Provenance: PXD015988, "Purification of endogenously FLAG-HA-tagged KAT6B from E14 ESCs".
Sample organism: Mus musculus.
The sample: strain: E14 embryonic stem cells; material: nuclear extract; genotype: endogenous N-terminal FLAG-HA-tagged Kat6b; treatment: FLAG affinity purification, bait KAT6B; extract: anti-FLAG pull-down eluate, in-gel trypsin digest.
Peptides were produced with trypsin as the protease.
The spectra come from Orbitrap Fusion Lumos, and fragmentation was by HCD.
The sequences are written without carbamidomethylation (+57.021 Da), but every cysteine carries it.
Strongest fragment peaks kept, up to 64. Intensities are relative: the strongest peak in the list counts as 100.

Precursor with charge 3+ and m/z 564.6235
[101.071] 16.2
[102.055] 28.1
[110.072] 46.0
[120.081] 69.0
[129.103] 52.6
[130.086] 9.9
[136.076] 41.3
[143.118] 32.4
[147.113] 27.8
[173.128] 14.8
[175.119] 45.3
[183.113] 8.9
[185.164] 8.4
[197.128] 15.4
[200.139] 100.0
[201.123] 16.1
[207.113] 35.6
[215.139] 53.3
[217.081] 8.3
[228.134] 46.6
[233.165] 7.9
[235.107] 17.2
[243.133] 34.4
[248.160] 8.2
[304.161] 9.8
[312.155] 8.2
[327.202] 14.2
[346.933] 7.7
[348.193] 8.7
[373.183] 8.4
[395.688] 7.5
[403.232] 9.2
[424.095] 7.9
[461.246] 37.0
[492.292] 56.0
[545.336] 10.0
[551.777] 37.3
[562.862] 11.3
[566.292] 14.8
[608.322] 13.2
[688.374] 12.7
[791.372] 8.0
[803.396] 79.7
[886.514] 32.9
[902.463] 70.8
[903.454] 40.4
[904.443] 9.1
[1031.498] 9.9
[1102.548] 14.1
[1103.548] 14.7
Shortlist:
- LESFLAQDQDLKER: almost certain, 99%
Calculated monoisotopic mass: 1690.8526 Da | Explained intensity: 33% | Backbone bonds with an ion: 9 of 13 | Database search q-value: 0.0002 | Measured neutral mass: 1690.849 Da | Order not shown by the fragments: L1-E2, S3-F4, Q9-D10, L11-K12
Marked peaks: 101.071: Q immonium, 102.055: E immonium, 120.081: F immonium, 175.119: y1, 215.139: a2, 243.133: b2, 304.161: y2, 312.155: b3-H2O, 348.193: internal SFL, 545.336: y4, 551.777: y9(2+), 608.322: y10(2+), 903.454: y7, 904.443: b8, 1031.498: y8, 1102.548: y9, 1103.548: y9 iso1